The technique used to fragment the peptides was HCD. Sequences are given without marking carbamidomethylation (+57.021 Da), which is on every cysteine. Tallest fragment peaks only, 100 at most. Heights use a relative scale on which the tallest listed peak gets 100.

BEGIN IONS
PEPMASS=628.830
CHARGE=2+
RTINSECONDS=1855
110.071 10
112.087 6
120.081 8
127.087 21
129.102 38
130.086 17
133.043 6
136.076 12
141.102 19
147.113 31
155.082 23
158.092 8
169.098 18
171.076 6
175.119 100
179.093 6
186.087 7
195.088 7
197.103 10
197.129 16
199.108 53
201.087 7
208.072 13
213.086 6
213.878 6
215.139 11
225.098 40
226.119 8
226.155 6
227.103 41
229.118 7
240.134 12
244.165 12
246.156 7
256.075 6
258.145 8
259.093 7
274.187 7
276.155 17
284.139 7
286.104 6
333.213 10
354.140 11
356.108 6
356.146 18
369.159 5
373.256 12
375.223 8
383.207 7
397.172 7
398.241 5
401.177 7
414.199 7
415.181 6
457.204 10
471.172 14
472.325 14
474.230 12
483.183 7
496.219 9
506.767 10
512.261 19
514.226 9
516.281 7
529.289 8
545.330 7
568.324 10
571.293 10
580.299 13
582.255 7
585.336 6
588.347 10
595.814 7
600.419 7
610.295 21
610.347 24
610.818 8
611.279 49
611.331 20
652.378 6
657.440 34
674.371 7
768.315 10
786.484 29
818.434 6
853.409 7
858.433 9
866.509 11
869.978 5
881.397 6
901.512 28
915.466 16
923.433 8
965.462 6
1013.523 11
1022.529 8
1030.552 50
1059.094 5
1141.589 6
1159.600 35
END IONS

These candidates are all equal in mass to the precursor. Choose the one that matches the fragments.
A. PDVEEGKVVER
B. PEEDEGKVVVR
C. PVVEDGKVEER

Answer: B
Matches among the b and y ions: 4 for A, 14 for B and 4 for C.

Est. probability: 99%
Labelled peaks:
- y1, 175.119
- y2, 274.187
- y3, 373.256
- y4, 472.325
- y5, 600.419
- y6, 657.440
- y7, 786.484
- y8, 901.512
- y9, 1030.552
- y10, 1159.600
- y10++, 580.299
- b2, 227.103
- b3, 356.146
- b4, 471.172
- y1-NH3, 158.092
- y9-NH3, 1013.523
- y10-H2O, 1141.589
- y10-H2O++, 571.293
- b9-H2O, 965.462
- a2, 199.108
- imm(R-NH3), 112.087